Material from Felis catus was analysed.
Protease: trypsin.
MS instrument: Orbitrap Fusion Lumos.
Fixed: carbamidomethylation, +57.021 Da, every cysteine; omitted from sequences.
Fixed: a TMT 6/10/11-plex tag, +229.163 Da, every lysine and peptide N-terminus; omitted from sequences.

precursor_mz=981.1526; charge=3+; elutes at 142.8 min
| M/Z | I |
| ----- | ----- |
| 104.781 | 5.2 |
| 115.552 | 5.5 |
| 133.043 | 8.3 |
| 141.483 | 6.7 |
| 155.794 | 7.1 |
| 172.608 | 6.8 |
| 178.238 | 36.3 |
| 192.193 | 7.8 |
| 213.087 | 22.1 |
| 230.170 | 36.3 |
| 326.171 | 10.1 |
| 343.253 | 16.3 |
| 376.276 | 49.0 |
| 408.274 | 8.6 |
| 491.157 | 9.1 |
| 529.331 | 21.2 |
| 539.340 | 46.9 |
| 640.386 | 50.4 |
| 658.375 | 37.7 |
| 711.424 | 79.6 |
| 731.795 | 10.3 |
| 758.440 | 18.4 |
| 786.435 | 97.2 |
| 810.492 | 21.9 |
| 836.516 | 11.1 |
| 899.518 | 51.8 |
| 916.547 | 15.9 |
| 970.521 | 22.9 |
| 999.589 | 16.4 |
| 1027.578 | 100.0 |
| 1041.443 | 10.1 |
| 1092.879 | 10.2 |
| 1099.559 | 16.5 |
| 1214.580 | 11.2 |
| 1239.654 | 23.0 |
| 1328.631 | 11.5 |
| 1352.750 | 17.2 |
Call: IWEQIQPDLCTNDECVATYK
Reliability: confident, 99%
Modified residues: only the fixed ones | Chemical formula: C123[13C]8H203N29[15N]2O41S2 | Monoisotopic mass: 2940.4403 Da | Cleavages seen: 17 of 19 | Source protein: tRNA-binding domain-containing protein (AIMP1, A0ABI7ZJ97) | Residues: 276-295 | Species: Felis catus | Residues the ladder does not order: P7-D8, C10-T11
Annotation: 376.276 (y1 +K); 539.340 (y2 +Y); 640.386 (y3 +T); 711.424 (y4 +A); 810.492 (y5 +V); 970.521 (y6 +C); 1099.559 (y7 +E); 1214.580 (y8 +D); 1328.631 (y9 +N); 343.253 (b1 +I); 529.331 (b2 +W); 658.375 (b3 +E); 786.435 (b4 +Q); 899.518 (b5 +I); 1027.578 (b6 +Q); 1239.654 (b8 +PD); 1352.750 (b9 +L); 758.440 (a4); 213.087 (PD internal); 326.171 (PDL internal); 491.157 (CTND internal); 133.043 (Imm-C(cam)); 230.170 (whole tag)